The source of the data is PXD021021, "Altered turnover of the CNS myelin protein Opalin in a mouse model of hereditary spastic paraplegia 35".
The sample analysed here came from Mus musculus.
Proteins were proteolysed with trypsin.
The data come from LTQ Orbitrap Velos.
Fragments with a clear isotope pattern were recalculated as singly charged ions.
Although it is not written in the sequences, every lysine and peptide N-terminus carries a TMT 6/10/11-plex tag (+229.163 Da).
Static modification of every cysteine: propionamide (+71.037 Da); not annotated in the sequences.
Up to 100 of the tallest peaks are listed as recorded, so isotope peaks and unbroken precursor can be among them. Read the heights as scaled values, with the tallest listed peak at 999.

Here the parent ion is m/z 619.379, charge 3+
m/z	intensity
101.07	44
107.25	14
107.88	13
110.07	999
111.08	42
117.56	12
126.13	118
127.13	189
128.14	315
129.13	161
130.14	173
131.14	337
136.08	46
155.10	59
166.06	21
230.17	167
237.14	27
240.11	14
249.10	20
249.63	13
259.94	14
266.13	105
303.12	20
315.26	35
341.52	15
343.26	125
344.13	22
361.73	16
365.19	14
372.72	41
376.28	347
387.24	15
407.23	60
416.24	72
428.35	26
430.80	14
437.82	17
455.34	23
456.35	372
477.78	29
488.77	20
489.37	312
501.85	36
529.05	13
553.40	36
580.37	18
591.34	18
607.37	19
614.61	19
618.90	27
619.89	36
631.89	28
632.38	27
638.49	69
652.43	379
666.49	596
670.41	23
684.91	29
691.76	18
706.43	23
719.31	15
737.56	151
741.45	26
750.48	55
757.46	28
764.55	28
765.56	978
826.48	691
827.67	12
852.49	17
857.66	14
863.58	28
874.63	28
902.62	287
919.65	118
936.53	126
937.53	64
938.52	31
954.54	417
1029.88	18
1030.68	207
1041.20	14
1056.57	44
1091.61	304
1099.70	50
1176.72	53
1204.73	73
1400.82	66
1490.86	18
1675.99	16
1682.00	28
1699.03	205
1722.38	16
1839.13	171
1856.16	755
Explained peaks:
| m/z | ion |
|---|---|
| 376.28 | y1 +K |
| 489.37 | y2 +L |
| 652.43 | y3 +Y |
| 826.48 | y4 +C |
| 954.54 | y5 +Q |
| 477.78 | y5++ |
| 1091.61 | y6 +H |
| 1400.82 | y9 +PLV |
| 757.46 | y10++ +L |
| 343.26 | b1 +L |
| 456.35 | b2 +L |
| 553.40 | b3 +P |
| 666.49 | b4 +L |
| 765.56 | b5 +V |
| 902.62 | b6 +H |
| 1030.68 | b7 +Q |
| 1204.73 | b8 +C |
| 315.26 | a1 |
| 428.35 | a2 |
| 638.49 | a4 |
| 737.56 | a5 |
| 874.63 | a6 |
| 1856.16 | precursor |
| 237.14 | internal VH |
| 266.13 | internal HQ |
| 303.12 | internal QC |
| 101.07 | imm. Q |
| 110.07 | imm. H |
| 136.08 | imm. Y |
| 230.17 | intact tag |
| 126.13 | tag reporter |
| 127.13 | tag reporter |
| 128.14 | tag reporter |
| 129.13 | tag reporter |
| 130.14 | tag reporter |
| 131.14 | tag reporter |
| 111.08 | imm. H isotope |
Suggested sequence: LLPLVHQCYLK
Est. probability: 99%
Other candidates: none found
PTMs: only the fixed ones
Intensity explained: 82%
Bonds covered: 10 of 10
Taxon: Mus musculus